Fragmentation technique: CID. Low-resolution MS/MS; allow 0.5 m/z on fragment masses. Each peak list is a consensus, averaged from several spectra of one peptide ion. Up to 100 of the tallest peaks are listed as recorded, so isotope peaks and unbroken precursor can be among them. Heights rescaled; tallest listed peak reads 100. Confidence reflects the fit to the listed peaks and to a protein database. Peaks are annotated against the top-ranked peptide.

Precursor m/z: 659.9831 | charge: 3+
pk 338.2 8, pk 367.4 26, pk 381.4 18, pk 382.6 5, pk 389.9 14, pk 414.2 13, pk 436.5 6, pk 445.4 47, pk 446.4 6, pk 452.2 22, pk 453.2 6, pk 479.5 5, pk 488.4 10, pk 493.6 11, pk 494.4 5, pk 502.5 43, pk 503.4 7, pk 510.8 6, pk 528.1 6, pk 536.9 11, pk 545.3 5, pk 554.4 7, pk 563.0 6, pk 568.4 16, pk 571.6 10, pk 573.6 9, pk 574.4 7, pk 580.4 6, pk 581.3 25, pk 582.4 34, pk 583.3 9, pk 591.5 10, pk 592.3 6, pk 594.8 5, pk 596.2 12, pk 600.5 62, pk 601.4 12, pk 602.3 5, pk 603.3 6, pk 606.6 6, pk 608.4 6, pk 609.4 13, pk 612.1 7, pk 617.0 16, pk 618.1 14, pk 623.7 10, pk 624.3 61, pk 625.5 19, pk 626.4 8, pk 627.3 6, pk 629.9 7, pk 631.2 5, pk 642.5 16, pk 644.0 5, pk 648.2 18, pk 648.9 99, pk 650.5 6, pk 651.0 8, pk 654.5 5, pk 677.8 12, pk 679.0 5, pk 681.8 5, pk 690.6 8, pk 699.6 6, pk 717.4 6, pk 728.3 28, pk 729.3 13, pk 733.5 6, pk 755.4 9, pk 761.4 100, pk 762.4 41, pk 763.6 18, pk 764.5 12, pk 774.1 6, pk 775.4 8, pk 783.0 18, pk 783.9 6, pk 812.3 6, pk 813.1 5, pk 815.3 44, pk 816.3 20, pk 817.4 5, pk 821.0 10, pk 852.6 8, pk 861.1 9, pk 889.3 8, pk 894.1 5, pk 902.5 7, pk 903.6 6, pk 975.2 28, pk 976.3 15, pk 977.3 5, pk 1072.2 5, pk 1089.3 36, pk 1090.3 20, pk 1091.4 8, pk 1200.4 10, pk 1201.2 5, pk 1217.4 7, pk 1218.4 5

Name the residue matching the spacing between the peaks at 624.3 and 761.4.
The residue mass of histidine (H) is 137.1, which matches the gap of 137.1.

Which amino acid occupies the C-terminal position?
It is arginine (R).

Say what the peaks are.
338.2: y2
452.2: y3
581.3: y4
728.3: y5
815.3: y6
488.4: y7++
1089.3: y8
545.3: y8++
1217.4: y9
609.4: y9++
677.8: y10++
783.0: y12++
861.1: y13++
414.2: b4
624.3: b6
761.4: b7
381.4: b7++
445.4: b8++
502.5: b9++
582.4: b10++
821.0: b14++
902.5: b15++
1200.4: y9-NH3
617.0: b11-H2O++
453.2: y3 13C
729.3: y5 13C
762.4: b7 13C
816.3: y6 13C
1090.3: y8 13C
1218.4: y9 13C

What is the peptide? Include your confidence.
SGIRPLHQNC[Carbamidomethyl]SFENYR
Confidence: 0.99

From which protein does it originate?
Replicative helicase loader DnaC (dnaC, P0AEF0), residues 60 to 75.

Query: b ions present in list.
b4, b6, b7, b8, b9, b10, b14 and b15.